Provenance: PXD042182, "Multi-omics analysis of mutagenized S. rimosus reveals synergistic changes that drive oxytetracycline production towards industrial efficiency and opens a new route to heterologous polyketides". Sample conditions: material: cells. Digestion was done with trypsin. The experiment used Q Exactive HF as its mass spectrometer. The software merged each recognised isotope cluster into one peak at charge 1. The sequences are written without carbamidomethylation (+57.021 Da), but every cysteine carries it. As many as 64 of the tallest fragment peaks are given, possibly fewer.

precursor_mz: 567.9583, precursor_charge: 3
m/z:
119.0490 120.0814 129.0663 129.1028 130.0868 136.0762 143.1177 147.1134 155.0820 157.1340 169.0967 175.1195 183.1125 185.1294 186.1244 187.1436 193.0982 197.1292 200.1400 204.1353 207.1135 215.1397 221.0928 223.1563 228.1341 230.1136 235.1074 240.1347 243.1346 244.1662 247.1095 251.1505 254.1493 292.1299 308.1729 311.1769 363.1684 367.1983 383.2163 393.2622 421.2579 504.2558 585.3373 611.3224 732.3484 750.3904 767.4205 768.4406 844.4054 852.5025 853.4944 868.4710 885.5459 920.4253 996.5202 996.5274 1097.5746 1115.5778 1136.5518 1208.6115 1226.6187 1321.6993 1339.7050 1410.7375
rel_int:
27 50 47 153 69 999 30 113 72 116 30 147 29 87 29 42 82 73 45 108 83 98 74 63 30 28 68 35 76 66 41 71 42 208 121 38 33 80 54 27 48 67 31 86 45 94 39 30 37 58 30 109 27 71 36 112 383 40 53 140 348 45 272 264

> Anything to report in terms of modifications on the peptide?
No modification to report.

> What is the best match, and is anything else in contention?
1) AGYALETQTRPFYGK (almost certain)

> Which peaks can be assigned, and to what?
147.1134 (y1), 204.1353 (y2), 367.1983 (y3), 611.3224 (y5), 767.4205 (y6), 868.4710 (y7), 996.5274 (y8), 1097.5746 (y9), 1226.6187 (y10), 1339.7050 (y11), 1410.7375 (y12), 129.0663 (b2), 292.1299 (b3), 363.1684 (b4), 129.1028 (y1-H2O), 130.0868 (y1-NH3), 186.1244 (y2-H2O), 750.3904 (y6-NH3), 1208.6115 (y10-H2O), 1321.6993 (y11-H2O), 157.1340 (int(AL-CO)), 185.1294 (int(AL)), 193.0982 (int(GY-CO)), 207.1135 (int(YA-CO)), 215.1397 (int(LE-CO)), 221.0928 (int(GY)), 230.1136 (int(TQ)), 235.1074 (int(YA)), 243.1346 (int(LE)), 120.0814 (immonium F), 136.0762 (immonium Y)